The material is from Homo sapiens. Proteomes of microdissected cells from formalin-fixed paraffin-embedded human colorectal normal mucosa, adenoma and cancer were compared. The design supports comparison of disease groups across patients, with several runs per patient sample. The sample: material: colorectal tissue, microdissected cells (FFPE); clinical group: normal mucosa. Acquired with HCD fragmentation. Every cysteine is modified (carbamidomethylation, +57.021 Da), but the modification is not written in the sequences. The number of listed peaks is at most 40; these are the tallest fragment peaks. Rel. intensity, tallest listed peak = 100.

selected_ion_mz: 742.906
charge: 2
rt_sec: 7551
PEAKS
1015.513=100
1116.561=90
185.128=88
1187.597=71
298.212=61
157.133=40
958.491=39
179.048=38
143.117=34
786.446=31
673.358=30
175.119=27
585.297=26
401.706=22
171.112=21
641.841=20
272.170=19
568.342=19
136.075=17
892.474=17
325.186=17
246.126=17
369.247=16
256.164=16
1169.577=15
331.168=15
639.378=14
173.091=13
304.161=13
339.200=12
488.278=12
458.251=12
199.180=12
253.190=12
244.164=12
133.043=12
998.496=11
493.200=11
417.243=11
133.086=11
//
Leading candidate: ALIATGGDINAAIER (secure, 99%)
Elemental formula: C63H109N19O22
Matched intensity: 68%
Assigned peaks: 175.119 [y(1)], 304.161 [y(2)], 417.243 [y(3)], 488.278 [y(4)], 673.358 [y(6)], 786.446 [y(7)], 958.491 [y(9)], 1015.513 [y(10)], 1116.561 [y(11)], 1187.597 [y(12)], 185.128 [b(2)], 298.212 [b(3)], 369.247 [b(4)], 998.496 [y(10)-NH3], 1169.577 [y(12)-H2O], 585.297 [y(12)-H2O^2+], 641.841 [y(13)-H2O^2+], 157.133 [a(2)], 173.091 [internal AT], 256.164 [internal AAI]